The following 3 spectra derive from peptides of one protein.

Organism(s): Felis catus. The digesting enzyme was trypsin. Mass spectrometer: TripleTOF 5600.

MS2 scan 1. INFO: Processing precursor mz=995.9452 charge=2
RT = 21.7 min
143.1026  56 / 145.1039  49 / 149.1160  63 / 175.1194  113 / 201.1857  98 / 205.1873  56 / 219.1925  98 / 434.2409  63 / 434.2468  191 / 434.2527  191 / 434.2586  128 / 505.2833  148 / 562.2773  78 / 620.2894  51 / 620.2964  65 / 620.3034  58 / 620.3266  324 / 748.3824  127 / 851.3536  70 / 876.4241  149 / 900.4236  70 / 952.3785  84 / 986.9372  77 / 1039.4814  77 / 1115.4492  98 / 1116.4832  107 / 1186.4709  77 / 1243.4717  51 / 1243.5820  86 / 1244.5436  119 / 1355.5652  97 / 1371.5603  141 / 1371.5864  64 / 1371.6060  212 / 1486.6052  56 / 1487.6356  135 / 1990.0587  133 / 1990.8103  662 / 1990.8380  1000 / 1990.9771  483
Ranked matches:
* [iTRAQ8plex]-EADQGAYTC[Carbamidomethyl]EAMNAR, confident, 99%
Assignments: b3 620.3266, b1 434.2527, b6 876.4241, b2 505.2833, b4 748.3824, y1 175.1194, y9 1115.4492, y8 952.3785, y5 562.2773, precursor-H2O^2+ 986.9372, b7 1039.4814, y7 851.3536, y12 1371.5864, y13 1486.6052

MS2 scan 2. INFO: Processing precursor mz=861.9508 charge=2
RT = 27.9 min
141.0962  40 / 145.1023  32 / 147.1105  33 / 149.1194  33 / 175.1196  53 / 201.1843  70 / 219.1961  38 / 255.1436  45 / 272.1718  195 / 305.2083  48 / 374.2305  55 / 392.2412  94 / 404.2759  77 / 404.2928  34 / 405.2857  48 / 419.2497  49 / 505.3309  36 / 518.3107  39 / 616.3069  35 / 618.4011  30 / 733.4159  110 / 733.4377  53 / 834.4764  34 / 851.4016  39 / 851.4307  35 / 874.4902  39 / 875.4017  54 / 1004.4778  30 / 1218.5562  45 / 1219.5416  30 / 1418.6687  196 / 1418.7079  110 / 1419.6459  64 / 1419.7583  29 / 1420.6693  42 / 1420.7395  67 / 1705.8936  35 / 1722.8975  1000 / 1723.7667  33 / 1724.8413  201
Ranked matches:
* [iTRAQ8plex]-SITLEC[Carbamidomethyl]VSAGEPR, confident, 99%
Assignments: precursor 1722.8975, y2 272.1718, b1 392.2412, y8 875.4017, y1 175.1196, y2-NH3 255.1436, y11 1218.5562, b2 505.3309, y6 616.3069

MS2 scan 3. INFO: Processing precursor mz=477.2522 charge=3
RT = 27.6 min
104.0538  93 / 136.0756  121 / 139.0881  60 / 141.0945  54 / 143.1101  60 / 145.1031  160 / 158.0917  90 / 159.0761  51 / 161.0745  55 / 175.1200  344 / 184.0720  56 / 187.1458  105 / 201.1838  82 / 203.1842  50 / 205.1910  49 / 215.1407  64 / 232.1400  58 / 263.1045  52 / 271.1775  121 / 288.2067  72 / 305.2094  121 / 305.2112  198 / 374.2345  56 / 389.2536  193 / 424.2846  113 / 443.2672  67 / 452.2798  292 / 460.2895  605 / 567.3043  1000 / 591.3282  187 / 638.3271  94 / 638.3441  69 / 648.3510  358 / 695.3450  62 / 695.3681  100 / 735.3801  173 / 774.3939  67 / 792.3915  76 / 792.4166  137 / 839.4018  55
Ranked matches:
* [iTRAQ8plex]-FDAGSGMATIR, confident, 99%
Assignments: b2 567.3043, y4 460.2895, y6 648.3510, y1 175.1200, b1 452.2798, cleaved tag 305.2112, y3 389.2536, y5 591.3282, y7 735.3801, y2-NH3 271.1775, a1 424.2846, int TI-CO 187.1458, b4 695.3681, imm. M 104.0538, y1-NH3 158.0917, y8 792.3915, y2 288.2067, b3 638.3441, y8-H2O 774.3939, y4-NH3 443.2672, int TI 215.1407

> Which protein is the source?
Heparan sulfate proteoglycan 2 (HSPG2, A0ABI8AJX6).